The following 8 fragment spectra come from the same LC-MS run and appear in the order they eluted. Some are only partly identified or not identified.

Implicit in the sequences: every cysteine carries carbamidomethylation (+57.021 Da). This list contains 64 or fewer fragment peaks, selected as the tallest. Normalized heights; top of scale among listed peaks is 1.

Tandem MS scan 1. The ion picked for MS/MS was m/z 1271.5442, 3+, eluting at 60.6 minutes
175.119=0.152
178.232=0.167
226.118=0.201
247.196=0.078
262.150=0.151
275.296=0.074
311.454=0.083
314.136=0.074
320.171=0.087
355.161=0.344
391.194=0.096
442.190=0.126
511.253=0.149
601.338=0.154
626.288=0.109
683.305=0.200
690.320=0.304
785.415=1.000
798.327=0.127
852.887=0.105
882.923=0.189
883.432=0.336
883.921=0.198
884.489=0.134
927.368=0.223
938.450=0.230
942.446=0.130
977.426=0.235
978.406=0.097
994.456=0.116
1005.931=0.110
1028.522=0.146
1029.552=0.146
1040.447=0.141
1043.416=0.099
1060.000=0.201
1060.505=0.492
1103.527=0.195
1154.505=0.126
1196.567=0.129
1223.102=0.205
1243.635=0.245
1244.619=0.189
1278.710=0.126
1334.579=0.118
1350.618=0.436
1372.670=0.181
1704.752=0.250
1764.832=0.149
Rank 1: RYVSS(+79.97)DGTEKEEVTMQGMPQEPVNIEDGDNYSK
ID confidence: 45%
Alternatives: RYVS(+79.97)SDGTEKEEVTMQGMPQEPVNIEDGDNYSK (confidence 40%)
What each peak is for the leading candidate: {"511.253": "y4", "626.288": "y5", "683.305": "y6", "798.327": "y7", "927.368": "y8", "1040.447": "y9", "1154.505": "y10", "1350.618": "y12", "1704.752": "y15", "852.887": "y15²⁺", "320.171": "b2", "690.320": "b6-H3PO4", "977.426": "b9-H3PO4", "1005.931": "b18-H3PO4²⁺", "355.161": "internal-PQE"}

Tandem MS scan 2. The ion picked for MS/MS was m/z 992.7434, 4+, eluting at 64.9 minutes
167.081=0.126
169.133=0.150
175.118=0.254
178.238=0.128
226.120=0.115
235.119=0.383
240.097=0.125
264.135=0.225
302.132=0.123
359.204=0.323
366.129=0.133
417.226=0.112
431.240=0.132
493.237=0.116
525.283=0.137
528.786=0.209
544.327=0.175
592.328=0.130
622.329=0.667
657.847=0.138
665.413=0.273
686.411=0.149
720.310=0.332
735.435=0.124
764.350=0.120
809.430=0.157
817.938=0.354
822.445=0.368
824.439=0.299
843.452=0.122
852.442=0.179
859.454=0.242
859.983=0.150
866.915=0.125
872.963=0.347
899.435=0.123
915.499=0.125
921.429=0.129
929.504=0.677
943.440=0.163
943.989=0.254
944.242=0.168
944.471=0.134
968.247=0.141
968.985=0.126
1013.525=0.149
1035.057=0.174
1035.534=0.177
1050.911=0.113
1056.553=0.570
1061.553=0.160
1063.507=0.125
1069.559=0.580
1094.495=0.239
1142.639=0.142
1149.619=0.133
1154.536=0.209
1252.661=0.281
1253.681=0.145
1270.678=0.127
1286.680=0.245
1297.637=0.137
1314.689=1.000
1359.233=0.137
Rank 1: GDGLVAPRPGSVAHPPHVIPNS(+79.97)PPSTPVPHSLPPS(+79.97)PSR
ID confidence: 85%
What each peak is: {"175.118": "y1", "359.204": "y3", "720.310": "y6", "1154.536": "y10", "866.915": "y16²⁺", "1314.689": "b14", "657.847": "b14²⁺", "872.963": "b18²⁺", "929.504": "b19²⁺", "1035.057": "b21²⁺", "525.283": "y5-H3PO4", "622.329": "y6-H3PO4", "822.445": "y8-H3PO4", "1056.553": "y10-H3PO4", "528.786": "y10-H3PO4²⁺", "1252.661": "y12-H3PO4", "817.938": "y16-H3PO4²⁺", "1063.507": "y20-H3PO4²⁺", "1069.559": "b22-H3PO4²⁺", "968.247": "precursor-H3PO4⁴⁺", "235.119": "internal-HP", "431.240": "internal-PPHV", "544.327": "internal-PPHVI"}

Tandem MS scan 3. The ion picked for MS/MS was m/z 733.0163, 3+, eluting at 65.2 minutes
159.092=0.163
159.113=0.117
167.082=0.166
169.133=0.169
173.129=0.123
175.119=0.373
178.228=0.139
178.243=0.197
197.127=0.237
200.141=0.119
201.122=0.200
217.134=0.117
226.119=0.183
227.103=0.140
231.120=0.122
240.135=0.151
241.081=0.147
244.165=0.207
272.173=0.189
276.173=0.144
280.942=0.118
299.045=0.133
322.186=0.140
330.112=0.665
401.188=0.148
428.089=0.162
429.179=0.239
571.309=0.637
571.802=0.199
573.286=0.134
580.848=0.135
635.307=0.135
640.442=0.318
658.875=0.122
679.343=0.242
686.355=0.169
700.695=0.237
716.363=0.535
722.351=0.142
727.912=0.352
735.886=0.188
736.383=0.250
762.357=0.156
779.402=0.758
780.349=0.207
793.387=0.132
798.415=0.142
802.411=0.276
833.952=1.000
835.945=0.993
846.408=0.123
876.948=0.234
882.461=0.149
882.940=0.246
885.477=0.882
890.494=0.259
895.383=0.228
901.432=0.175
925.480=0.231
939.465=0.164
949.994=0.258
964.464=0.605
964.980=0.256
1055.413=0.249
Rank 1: S(+79.97)MEVLSITDAGSGGSPVPTRR
ID confidence: 90%
What each peak is: {"175.119": "y1", "571.309": "y12²⁺", "679.343": "y14²⁺", "735.886": "y15²⁺", "779.402": "y16²⁺", "835.945": "y17²⁺", "885.477": "y18²⁺", "949.994": "y19²⁺", "299.045": "b2", "428.089": "b3", "330.112": "b3-H3PO4", "429.179": "b4-H3PO4", "736.383": "y15²⁺+i"}

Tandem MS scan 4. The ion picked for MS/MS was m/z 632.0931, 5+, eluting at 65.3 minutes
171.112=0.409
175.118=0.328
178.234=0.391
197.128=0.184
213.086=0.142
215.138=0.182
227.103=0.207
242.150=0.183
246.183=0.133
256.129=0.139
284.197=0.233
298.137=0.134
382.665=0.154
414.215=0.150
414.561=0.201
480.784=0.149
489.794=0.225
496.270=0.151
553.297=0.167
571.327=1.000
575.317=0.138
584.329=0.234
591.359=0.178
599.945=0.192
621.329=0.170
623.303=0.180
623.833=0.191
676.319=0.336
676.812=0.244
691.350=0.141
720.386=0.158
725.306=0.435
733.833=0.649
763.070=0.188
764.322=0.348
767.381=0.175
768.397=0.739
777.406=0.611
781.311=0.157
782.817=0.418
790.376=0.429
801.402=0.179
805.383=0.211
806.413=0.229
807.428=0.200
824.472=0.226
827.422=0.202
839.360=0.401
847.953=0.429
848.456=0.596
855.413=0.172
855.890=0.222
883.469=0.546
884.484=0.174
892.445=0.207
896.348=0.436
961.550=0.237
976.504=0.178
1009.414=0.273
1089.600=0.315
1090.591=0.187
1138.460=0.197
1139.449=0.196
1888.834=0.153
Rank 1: LGLAVIHGEAQCTELDMDDGRHS(+79.97)PPMVK
ID confidence: 90%
What each peak is: {"246.183": "y2", "571.327": "y5", "725.306": "y12²⁺", "782.817": "y13²⁺", "839.360": "y14²⁺", "171.112": "b2", "284.197": "b3", "961.550": "b10", "1089.600": "b11", "777.406": "y7-H3PO4", "676.319": "y12-H3PO4²⁺", "733.833": "y13-H3PO4²⁺", "790.376": "y14-H3PO4²⁺", "242.150": "internal-GLA"}

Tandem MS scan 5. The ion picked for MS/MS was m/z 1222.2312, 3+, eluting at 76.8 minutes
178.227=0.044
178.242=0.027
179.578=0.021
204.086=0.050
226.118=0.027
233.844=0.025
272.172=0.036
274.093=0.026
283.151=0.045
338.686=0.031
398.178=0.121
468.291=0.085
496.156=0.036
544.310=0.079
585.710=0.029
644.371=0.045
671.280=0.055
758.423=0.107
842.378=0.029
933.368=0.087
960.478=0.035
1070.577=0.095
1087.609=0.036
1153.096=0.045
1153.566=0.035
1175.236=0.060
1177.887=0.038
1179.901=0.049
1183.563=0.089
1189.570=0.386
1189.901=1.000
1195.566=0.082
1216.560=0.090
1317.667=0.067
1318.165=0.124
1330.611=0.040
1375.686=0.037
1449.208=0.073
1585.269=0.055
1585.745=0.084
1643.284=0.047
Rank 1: RGS(+79.97)DASDFDISEIQSVCSDVETVPQTHRPVPR
ID confidence: 90%
What each peak is: {"272.172": "y2", "468.291": "y4", "1087.609": "y9", "544.310": "y9²⁺", "644.371": "y11²⁺", "758.423": "y13²⁺", "1153.096": "y20²⁺", "1317.667": "y23²⁺", "1585.269": "y28²⁺", "496.156": "b4", "1070.577": "y9-NH3", "283.151": "b3-H3PO4", "398.178": "b4-H3PO4", "671.280": "b7-H3PO4", "933.368": "b9-H3PO4", "1189.570": "precursor-H3PO4³⁺", "1216.560": "precursor-NH3³⁺", "226.118": "internal-PQ", "1189.901": "precursor-H3PO4³⁺+i", "1318.165": "y23²⁺+i"}

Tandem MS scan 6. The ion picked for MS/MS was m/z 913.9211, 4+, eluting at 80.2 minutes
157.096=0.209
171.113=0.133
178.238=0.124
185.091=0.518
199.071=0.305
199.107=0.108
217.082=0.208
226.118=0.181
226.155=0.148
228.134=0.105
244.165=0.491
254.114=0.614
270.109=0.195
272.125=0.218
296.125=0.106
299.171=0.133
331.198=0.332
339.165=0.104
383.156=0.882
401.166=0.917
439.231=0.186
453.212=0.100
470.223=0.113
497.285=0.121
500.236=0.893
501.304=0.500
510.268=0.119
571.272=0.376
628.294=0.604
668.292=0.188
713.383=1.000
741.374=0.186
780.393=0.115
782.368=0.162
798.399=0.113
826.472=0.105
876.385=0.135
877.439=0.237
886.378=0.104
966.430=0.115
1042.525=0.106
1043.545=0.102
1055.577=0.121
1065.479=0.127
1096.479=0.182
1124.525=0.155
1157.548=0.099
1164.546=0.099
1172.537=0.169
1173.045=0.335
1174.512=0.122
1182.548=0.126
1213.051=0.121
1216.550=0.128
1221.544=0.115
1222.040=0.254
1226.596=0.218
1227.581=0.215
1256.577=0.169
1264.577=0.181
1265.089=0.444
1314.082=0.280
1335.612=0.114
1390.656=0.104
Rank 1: (+42.01)-AASEVAGLGAGTPSPSESSALCASKS(+79.97)DESLPDGLSPK
ID confidence: 25%
Alternatives: (+42.01)-AASEVAGLGAGTPSPSESS(+79.97)ALCASKSDESLPDGLSPK (confidence 15%); (+42.01)-AASEVAGLGAGTPSPSES(+79.97)SALCASKSDESLPDGLSPK (confidence 15%); (+42.01)-AASEVAGLGAGTPSPSESSALCASKSDES(+79.97)LPDGLSPK (confidence 15%)
What each peak is for the leading candidate: {"244.165": "y2", "331.198": "y3", "501.304": "y5", "713.383": "y7", "826.472": "y8", "1221.544": "y23²⁺", "185.091": "b2", "272.125": "b3", "401.166": "b4", "500.236": "b5", "571.272": "b6", "628.294": "b7", "741.374": "b8", "798.399": "b9", "226.155": "y2-H2O", "1226.596": "y12-H3PO4", "254.114": "b3-H2O", "383.156": "b4-H2O", "780.393": "b9-H2O", "157.096": "a2", "171.113": "internal-VA", "199.071": "internal-SE-H2O", "199.107": "internal-TP", "217.082": "internal-SE", "228.134": "internal-VAG", "270.109": "internal-PDG", "299.171": "internal-AGLG", "470.223": "internal-PDGLS", "1222.040": "y23²⁺+i"}

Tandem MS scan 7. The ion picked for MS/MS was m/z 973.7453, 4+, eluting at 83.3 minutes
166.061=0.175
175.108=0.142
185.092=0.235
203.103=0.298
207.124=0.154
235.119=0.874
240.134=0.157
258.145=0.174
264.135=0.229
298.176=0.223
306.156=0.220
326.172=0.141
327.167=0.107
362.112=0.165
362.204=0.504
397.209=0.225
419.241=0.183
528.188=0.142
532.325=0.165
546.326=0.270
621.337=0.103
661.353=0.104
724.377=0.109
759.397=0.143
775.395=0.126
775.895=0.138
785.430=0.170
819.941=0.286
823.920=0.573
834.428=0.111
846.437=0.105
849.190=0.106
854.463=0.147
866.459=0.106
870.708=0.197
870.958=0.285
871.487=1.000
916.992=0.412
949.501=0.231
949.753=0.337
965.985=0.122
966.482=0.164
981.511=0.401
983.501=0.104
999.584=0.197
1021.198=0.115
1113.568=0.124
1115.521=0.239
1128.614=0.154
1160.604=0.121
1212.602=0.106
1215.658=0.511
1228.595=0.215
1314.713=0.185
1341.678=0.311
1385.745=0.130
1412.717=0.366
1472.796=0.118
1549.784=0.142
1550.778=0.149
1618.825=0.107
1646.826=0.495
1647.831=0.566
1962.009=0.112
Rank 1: TTIPHALLTWRPTSGEAEPPS(+79.97)PSAVSEKPLDAISQK
ID confidence: 90%
What each peak is: {"362.204": "y3", "546.326": "y5", "661.353": "y6", "871.487": "y8", "999.584": "y9", "1215.658": "y11", "1314.713": "y12", "1472.796": "y14", "785.430": "y15²⁺", "965.985": "y18²⁺", "203.103": "b2", "621.337": "b6", "916.992": "b17²⁺", "1962.009": "b18", "981.511": "b18²⁺", "258.145": "y2-NH3", "854.463": "y8-NH3", "819.941": "y16-H3PO4²⁺", "185.092": "b2-H2O", "298.176": "b3-H2O", "175.108": "a2", "207.124": "internal-PH-CO", "235.119": "internal-PH", "306.156": "internal-PHA", "326.172": "internal-PLD", "362.112": "internal-PPS(+79.97)", "397.209": "internal-PLDA", "419.241": "internal-IPHA", "532.325": "internal-PHALL", "966.482": "y18²⁺+i"}

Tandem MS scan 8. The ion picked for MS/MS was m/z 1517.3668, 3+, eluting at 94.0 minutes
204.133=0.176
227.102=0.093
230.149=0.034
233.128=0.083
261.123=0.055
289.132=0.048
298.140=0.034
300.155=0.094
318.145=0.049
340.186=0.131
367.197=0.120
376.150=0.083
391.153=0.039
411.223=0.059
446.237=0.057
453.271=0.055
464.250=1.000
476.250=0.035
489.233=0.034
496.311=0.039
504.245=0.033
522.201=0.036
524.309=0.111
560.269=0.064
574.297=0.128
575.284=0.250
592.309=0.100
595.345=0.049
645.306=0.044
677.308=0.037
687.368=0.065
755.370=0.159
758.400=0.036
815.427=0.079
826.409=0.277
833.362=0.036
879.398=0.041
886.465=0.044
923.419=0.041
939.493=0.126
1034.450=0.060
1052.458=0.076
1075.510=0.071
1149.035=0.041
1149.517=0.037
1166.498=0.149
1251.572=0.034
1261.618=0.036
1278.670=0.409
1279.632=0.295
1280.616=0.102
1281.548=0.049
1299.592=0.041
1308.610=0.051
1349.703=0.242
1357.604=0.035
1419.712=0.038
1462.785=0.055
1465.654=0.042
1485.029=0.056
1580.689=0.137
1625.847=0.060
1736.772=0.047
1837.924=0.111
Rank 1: IADFGMCKENIWDGVTT(+79.97)KTFCGTPDYIAPEIIAYQPYGK
ID confidence: 30%
Alternatives: IADFGMCKENIWDGVTTKT(+79.97)FCGTPDYIAPEIIAYQPYGK (confidence 30%); IADFGMCKENIWDGVTTKTFCGT(+79.97)PDYIAPEIIAYQPYGK (confidence 20%); IADFGMCKENIWDGVT(+79.97)TKTFCGTPDYIAPEIIAYQPYGK (confidence 20%)
What each peak is for the leading candidate: {"204.133": "y2", "367.197": "y3", "464.250": "y4", "592.309": "y5", "755.370": "y6", "826.409": "y7", "939.493": "y8", "1278.670": "y11", "1349.703": "y12", "1462.785": "y13", "1625.847": "y14", "1837.924": "y16", "300.155": "b3", "504.245": "b5", "923.419": "b8", "1052.458": "b9", "1166.498": "b10", "1465.654": "b12", "1580.689": "b13", "1736.772": "b15", "446.237": "y4-H2O", "575.284": "y5-NH3", "1034.450": "b9-H2O", "1075.510": "b19-H3PO4²⁺", "1149.035": "b20-H3PO4²⁺", "476.250": "a5", "227.102": "internal-PE", "230.149": "internal-KT", "233.128": "internal-PY-CO", "261.123": "internal-PY", "289.132": "internal-CK", "298.140": "internal-APE", "318.145": "internal-PYG", "340.186": "internal-PEI", "376.150": "internal-PDY", "411.223": "internal-IAPE", "453.271": "internal-PEII", "489.233": "internal-PDYI", "524.309": "internal-PEIIA", "560.269": "internal-PDYIA", "687.368": "internal-PEIIAY"}

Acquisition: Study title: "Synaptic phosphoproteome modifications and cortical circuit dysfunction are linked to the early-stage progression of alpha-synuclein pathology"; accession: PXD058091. Species: Mus musculus. Sample details: strain: C57; material: sensorimotor cortex homogenate; treatment: alpha-synuclein preformed fibrils; time: 3 months post-injection; extract: phosphopeptide enrichment (PolyMAC). The peptides come from proteins digested with trypsin. The instrument was Orbitrap Fusion Lumos, and the fragmentation method was HCD.